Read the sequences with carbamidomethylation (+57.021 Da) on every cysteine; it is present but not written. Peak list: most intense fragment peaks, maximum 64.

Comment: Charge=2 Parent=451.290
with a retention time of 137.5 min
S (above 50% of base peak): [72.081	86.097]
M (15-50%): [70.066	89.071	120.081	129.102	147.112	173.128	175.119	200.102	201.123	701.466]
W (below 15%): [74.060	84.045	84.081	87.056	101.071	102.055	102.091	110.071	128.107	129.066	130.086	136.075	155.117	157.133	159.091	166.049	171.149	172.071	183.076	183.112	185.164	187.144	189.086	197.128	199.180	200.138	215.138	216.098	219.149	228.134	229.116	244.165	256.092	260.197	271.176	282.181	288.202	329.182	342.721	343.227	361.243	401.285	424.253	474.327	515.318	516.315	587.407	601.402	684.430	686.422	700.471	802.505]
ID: VTNILTLK
Probability correct: 99%
Close rivals: none in contention
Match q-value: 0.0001; Protein: Polypyrimidine tract-binding protein 2a (ptbp2a, A0A0R4IZG6); Residues: 86-93; Taxon: Danio rerio; Order taken from the database: none
Identified fragments: 147.112 (y1) | 260.197 (y2) | 361.243 (y3) | 474.327 (y4) | 587.407 (y5) | 802.505 (y7) | 201.123 (b2) | 129.102 (y1-18) | 130.086 (y1-17) | 684.430 (y6-17) | 342.721 (y6-17^2) | 183.112 (b2-18) | 173.128 (a2) | 187.144 (LT-28 internal) | 197.128 (LT-18 internal) | 200.138 (NI-28 internal) | 215.138 (LT internal) | 216.098 (TN internal) | 228.134 (NI internal) | 329.182 (TNI internal) | 72.081 (imm. V) | 74.060 (imm. T) | 84.081 (imm. K-17) | 86.097 (imm. L/I) | 87.056 (imm. N)

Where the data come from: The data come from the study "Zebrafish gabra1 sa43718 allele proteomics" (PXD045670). Sample: Danio rerio. Sample details: material: whole brain homogenate. For digestion, trypsin was used. MS instrument: Q Exactive.